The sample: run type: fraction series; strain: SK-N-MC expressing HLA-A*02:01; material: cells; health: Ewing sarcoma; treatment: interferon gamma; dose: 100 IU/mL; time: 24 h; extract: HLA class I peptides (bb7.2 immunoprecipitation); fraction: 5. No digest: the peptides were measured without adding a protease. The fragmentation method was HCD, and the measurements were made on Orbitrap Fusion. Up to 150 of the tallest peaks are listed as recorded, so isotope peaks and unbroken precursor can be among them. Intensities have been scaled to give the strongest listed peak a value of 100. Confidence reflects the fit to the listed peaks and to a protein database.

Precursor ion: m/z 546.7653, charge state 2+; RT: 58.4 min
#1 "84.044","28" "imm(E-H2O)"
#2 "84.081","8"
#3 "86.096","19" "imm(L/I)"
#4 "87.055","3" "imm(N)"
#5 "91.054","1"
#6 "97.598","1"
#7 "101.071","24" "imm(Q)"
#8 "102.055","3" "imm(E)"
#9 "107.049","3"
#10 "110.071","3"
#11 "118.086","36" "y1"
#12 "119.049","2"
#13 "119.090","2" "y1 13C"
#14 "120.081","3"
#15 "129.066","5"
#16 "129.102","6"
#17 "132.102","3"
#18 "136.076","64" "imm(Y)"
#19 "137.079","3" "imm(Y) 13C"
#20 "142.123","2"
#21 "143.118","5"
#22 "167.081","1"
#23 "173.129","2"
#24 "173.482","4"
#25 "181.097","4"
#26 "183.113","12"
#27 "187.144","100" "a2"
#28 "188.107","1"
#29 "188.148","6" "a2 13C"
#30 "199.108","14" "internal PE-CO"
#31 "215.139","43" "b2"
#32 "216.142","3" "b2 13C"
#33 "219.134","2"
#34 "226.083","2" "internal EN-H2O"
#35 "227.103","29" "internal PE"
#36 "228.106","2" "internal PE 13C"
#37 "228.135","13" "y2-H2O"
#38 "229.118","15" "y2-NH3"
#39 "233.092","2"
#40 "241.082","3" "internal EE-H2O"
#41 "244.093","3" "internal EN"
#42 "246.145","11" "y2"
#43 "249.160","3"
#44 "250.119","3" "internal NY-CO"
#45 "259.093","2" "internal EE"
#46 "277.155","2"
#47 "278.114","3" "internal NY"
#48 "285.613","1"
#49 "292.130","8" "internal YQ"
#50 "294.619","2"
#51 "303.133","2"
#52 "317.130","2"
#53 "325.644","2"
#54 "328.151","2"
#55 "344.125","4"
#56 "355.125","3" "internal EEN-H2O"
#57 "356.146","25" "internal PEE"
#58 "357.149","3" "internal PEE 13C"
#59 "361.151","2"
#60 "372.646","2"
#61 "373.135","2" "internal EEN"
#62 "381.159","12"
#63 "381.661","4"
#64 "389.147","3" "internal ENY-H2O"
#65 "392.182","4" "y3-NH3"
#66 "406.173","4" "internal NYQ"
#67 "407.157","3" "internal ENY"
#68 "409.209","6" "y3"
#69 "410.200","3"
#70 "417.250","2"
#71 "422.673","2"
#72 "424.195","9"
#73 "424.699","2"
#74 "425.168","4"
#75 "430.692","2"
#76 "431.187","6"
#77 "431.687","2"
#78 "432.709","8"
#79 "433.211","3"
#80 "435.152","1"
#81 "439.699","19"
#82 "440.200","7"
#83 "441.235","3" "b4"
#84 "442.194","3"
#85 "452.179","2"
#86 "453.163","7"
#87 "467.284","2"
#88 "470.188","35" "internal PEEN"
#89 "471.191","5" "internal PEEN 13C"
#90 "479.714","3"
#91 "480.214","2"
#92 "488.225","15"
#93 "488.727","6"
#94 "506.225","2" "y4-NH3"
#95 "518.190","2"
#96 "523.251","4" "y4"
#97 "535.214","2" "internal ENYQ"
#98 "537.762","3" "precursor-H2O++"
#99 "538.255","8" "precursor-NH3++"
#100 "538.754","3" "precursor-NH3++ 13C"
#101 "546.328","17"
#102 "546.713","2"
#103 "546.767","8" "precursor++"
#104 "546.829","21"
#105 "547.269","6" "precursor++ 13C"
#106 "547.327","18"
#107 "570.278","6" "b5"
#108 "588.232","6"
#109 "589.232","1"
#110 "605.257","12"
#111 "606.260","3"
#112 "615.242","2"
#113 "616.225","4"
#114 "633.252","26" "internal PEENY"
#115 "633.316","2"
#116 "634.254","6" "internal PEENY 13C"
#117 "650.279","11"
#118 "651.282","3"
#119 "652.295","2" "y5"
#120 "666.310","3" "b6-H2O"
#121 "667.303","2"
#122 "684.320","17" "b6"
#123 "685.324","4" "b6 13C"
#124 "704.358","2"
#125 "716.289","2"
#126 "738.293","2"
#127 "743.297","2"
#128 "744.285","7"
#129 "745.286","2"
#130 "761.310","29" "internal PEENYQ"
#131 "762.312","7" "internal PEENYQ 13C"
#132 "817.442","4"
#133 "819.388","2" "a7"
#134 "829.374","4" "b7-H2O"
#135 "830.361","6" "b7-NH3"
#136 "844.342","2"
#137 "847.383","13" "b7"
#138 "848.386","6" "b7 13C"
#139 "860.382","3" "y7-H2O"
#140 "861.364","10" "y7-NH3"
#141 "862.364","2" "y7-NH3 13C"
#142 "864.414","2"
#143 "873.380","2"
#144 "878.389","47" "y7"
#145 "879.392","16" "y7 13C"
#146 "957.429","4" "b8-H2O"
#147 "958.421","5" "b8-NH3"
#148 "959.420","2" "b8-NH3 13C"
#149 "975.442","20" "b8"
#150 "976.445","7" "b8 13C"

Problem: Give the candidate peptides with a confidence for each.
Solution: TLPEENYQV
Estimated confidence: confident, 99%

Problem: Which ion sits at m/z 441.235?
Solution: m/z 441.235: b4, the first 4 residues (TLPE), charge 1+.